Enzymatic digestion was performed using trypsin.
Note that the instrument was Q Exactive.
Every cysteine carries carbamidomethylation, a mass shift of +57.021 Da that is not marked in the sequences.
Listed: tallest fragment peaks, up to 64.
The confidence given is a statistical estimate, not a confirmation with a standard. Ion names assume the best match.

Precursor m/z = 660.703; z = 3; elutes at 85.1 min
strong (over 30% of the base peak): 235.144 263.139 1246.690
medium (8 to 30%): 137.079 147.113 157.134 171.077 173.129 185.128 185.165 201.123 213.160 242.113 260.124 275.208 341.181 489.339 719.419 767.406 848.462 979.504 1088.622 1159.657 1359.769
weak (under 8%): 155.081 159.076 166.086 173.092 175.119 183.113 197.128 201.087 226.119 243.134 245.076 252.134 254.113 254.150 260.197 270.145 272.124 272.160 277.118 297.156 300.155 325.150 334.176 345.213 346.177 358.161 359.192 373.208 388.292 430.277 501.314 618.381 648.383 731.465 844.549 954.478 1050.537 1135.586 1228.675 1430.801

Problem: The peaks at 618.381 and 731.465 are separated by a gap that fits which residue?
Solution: A gap of 113.084 fits leucine or isoleucine (L/I), residue mass 113.084.

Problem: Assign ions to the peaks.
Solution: 147.113 = y1; 275.208 = y2; 388.292 = y3; 489.339 = y4; 618.381 = y5; 731.465 = y6; 844.549 = y7; 1088.622 = y9; 1159.657 = y10; 1246.690 = y11; 1359.769 = y12; 1430.801 = y13; 263.139 = b2; 1228.675 = y11-H2O; 235.144 = a2; 157.134 = internal AL-CO; 159.076 = internal SA; 173.129 = internal VT-CO; 183.113 = internal VT-H2O; 185.128 = internal AL; 201.123 = internal VT; 242.113 = internal TSA-H2O; 243.134 = internal EL; 245.076 = internal DE; 254.150 = internal SAL-H2O; 260.124 = internal TSA; 272.160 = internal SAL; 358.161 = internal DEL; 359.192 = internal VTSA; 373.208 = internal TSAL

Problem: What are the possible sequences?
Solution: VYVTSALSADELLETIKK (confident)

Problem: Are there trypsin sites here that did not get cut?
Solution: Yes, 1; the enzyme did not cut after K17.

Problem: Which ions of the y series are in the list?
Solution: y1, y2, y3, y4, y5, y6, y7, y9, y10, y11, y12 and y13.

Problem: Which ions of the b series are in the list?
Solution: b2.